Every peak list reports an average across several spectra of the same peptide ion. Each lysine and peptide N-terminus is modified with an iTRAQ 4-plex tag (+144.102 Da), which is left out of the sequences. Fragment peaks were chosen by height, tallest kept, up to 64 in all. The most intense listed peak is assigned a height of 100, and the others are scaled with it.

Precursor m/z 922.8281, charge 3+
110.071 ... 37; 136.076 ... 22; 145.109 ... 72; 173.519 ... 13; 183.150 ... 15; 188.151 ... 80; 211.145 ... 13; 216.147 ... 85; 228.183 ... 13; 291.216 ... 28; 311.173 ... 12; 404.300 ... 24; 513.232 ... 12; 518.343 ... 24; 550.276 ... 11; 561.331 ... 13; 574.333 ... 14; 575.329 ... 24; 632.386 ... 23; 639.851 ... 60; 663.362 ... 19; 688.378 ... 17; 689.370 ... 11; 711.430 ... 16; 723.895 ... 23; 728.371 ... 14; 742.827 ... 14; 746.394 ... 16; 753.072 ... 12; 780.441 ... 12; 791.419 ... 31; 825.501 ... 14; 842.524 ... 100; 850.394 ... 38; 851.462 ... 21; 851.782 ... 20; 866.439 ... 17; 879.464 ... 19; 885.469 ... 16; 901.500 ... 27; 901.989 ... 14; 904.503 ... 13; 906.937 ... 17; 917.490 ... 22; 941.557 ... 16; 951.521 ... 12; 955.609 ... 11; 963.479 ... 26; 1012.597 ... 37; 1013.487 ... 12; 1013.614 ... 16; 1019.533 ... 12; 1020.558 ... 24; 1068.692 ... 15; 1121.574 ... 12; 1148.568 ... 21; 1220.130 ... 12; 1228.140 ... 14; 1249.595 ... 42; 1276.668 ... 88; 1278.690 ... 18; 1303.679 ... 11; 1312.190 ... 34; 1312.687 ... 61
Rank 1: RLEGELVAHEPAIQNVLDM(ox)AEK - 99%
Mods: oxidation on M19
Chemical formula: C114[13C]6H200N32[15N]2O38S
Explained intensity: 29%
Stretches of unproven order: R1-E5, L6-V7, Q14-N15, L17-E21
Peak identities: 145.109: intact tag, 639.851: b10²⁺, 110.071: immonium H, 1012.597: b8, 291.216: y1, 901.500: b15²⁺, 575.329: b9²⁺, 723.895: b12²⁺, 1278.690: b10, 866.439: y6, 688.378: b11²⁺, 941.557: b7, 1013.614: b8+i, 901.989: b15²⁺+i, 574.333: y4-CH4SO, 1019.533: y17²⁺, 780.441: b13²⁺, 689.370: y5-CH4SO, 1303.679: y10-NH3

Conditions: Taxonomy: Plasmodium falciparum. Fragmentation: HCD.